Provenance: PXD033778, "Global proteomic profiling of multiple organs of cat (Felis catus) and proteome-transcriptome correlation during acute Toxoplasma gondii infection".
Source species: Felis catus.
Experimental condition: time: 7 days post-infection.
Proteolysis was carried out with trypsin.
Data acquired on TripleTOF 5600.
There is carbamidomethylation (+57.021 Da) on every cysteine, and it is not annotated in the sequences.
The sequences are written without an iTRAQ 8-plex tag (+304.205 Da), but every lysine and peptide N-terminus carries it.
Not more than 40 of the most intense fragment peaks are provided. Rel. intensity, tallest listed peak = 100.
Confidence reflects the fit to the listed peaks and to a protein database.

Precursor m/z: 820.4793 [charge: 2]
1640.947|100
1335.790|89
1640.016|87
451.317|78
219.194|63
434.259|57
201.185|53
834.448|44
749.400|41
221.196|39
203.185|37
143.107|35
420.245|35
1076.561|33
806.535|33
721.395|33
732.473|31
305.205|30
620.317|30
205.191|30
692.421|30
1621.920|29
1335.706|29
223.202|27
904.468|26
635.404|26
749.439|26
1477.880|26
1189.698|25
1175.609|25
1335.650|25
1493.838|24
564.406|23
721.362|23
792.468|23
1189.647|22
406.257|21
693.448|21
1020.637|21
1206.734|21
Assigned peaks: 451.317 is y1; 564.406 is y2; 693.448 is y3; 806.535 is y4; 1206.734 is y8; 434.259 is b1; 620.317 is b3; 721.362 is b4; 834.448 is b5; 1076.561 is b7; 1189.647 is b8; 1189.698 is y8-NH3; 406.257 is a1
Candidate sequences: {"EGETIIELK": "99%"}
Molecular formula: C59[13C]14H126N16[15N]2O23 | Theoretical neutral mass: 1638.9654 Da | Protein match: Leukocyte surface antigen CD47 (CD47, A0ABI7XAG4) | Residues: 120-128 | Species: Felis catus | Stretches of unproven order: G2-E3